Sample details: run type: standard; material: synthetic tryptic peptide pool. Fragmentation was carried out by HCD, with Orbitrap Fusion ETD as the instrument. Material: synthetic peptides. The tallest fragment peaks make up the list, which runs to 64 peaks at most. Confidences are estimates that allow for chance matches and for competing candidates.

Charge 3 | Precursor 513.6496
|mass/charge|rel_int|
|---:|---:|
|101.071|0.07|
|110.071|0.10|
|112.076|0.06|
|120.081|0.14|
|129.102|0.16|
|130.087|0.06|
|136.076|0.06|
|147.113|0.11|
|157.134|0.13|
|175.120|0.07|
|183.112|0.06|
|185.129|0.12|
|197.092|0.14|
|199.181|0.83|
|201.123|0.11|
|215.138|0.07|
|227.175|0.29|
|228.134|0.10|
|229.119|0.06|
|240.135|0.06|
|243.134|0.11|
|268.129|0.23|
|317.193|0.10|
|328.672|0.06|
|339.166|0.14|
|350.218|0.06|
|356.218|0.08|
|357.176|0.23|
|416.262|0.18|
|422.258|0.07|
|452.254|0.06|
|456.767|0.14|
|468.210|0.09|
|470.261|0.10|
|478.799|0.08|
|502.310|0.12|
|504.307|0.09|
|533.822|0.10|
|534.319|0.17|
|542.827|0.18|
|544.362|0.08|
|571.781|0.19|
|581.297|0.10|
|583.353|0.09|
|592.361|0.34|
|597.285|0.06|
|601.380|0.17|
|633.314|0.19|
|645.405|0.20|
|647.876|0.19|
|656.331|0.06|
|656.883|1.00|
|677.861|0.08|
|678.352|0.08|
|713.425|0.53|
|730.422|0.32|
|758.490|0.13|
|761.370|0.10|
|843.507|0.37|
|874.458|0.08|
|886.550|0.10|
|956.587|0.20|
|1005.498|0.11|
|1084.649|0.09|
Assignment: LLEVQILEVQRAK - confident, 99%
Modified residues: none; Chemical formula: C69H123N19O20; Precursor mass error: +5.1 ppm; Share of listed intensity explained: 64%; Cleavages seen: 10 of 12; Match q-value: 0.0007; Residues the ladder does not order: Q10-A12
Identified fragments: 101.071 (imm(Q)); 129.102 (y1-H2O); 130.087 (y1-NH3); 147.113 (y1); 199.181 (a2); 201.123 (y2-NH3); 215.138 (LE-CO internal); 227.175 (b2); 228.134 (VQ internal); 229.119 (EV internal); 243.134 (LE internal); 339.166 (EVQ-H2O internal); 356.218 (b3); 357.176 (EVQ internal); 422.258 (y7++); 470.261 (LEVQ internal); 478.799 (y8++); 502.310 (y4); 533.822 (y9-H2O++); 534.319 (y9-NH3++); 542.827 (y9++); 592.361 (y10++); 601.380 (y5); 647.876 (y11-H2O++); 656.883 (y11++); 713.425 (y12++); 730.422 (y6); 843.507 (y7); 956.587 (y8); 1084.649 (y9)